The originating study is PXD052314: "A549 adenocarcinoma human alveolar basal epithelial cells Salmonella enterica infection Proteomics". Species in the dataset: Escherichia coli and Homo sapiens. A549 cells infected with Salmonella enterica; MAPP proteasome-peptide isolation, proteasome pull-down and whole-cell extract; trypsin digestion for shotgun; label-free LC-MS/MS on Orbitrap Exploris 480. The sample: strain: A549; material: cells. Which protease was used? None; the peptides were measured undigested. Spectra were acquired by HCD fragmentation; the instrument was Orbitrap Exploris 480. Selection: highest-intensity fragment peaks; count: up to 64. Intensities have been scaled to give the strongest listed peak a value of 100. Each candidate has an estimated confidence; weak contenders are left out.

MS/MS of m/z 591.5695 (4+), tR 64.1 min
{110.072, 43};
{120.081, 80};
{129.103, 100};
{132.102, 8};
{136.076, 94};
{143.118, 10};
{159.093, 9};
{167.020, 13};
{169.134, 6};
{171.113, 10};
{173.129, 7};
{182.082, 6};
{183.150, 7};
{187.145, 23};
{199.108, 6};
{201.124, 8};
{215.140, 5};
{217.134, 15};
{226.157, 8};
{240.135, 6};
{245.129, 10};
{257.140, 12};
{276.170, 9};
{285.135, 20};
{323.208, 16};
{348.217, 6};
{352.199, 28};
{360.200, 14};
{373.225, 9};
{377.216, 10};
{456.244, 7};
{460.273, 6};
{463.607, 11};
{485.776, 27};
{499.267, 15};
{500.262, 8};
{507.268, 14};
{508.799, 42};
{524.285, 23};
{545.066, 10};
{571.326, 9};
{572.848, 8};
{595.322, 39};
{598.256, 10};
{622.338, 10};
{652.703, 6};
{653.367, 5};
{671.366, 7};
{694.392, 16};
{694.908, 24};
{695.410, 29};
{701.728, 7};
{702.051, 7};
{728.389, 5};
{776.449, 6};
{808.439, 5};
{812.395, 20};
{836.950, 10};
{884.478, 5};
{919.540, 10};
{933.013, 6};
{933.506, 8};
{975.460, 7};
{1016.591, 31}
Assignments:
- Y immonium, 136.076
- F immonium, 120.081
- H immonium, 110.072
- y9^2, 508.799
- y5, 595.322
- y9, 1016.591
- y12^2+i, 695.410
- b3, 352.199
- y12^2, 694.908
- a2, 187.145
- y4, 524.285
- internal HF, 285.135
- b7, 812.395
- internal KPP, 323.208
- y6, 694.392
- internal FP-28, 217.134
- b4, 499.267
- internal HF-28, 257.140
- y12^3, 463.607
- y16^3, 622.338
- y8, 919.540
- internal VA-28, 143.118
- internal FP, 245.129
- internal VA, 171.113
- y3, 377.216
- internal PFK, 373.225
- y2, 276.170
- y10^2, 572.848
- internal KP, 226.157
- y17^3, 671.366
- b8, 975.460
- internal PT, 199.108
- y8^2, 460.273
- y16^2, 933.013
- b2, 215.140
- y15^2, 884.478
Sequence: TIHFPTDYPFKPPKVAFTTR
Assignment confidence: high
Also possible: none
PTMs: none; Molecular formula: C114H167N27O28; Precursor error: +0.6 ppm; Order not fixed by the main ion series: T1-I2, T6-D7, P9-F10, P13-K14, T19-R20